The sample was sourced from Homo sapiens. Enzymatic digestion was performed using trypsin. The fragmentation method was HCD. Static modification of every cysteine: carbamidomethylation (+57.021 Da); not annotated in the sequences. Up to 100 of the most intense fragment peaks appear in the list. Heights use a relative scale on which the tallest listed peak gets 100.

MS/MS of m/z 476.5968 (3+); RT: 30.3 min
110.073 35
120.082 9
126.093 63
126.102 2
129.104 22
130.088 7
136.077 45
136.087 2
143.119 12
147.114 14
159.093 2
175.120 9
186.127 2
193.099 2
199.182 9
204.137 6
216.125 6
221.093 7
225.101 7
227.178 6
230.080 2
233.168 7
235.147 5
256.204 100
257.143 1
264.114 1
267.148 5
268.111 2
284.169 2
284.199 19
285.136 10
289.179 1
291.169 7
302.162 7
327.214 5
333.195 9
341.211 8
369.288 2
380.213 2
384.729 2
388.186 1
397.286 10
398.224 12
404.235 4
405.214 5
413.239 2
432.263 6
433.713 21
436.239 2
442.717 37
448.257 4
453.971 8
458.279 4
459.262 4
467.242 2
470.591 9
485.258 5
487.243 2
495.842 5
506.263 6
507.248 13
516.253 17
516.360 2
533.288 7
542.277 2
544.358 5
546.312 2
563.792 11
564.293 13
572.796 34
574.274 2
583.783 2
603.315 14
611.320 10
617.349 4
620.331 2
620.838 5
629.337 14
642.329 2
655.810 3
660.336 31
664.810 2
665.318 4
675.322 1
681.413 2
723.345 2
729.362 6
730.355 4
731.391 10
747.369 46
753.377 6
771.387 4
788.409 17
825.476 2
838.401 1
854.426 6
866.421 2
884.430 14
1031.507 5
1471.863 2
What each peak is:
- y1, 147.114
- y2, 204.137
- y3, 291.169
- y4, 405.214
- y5, 506.263
- y6, 603.315
- y6^2, 302.162
- y7, 660.336
- y8, 747.369
- y9, 884.430
- y9^2, 442.717
- y10, 1031.507
- y10^2, 516.253
- y11^2, 572.796
- y12^2, 629.337
- b2, 284.199
- b3, 397.286
- b4, 544.358
- b5, 681.413
- b5^2, 341.211
- b6^2, 384.729
- b7, 825.476
- b7^2, 413.239
- y1-H2O, 129.104
- y1-NH3, 130.088
- y2-H2O, 186.127
- y4-NH3, 388.186
- y7-H2O, 642.329
- y8-H2O, 729.362
- y8-NH3, 730.355
- y9-H2O, 866.421
- y9-H2O^2, 433.713
- y10-H2O^2, 507.248
- y11-H2O^2, 563.792
- y12-H2O^2, 620.331
- b7-H2O^2, 404.235
- a1, 143.119
- a2, 256.204
- a3, 369.288
- a4, 516.360
- p-H2O^3, 470.591
- internal-II-CO, 199.182
- internal-HS, 225.101
- internal-II, 227.178
- internal-FH-CO, 257.143
- internal-FH, 285.136
- internal-IFH, 398.224
- internal-IFHS, 485.258
- Imm-H, 110.073
- Imm-F, 120.082
- y11-H2O^2+i, 564.293
Peptide: [Acetyl]-KIIFHSGPTNSGK (probable, 90%) / K[Acetyl]IIFHSGPTNSGK (unlikely, 10%)
Same sequence; the site is what is uncertain.
Mods: acetylation on the N-terminus
Molecular formula: C64H102N18O19
Monoisotopic mass: 1426.7569 Da
Bonds covered: 12 of 12
Organism: Homo sapiens
Residues whose order the peaks leave open: none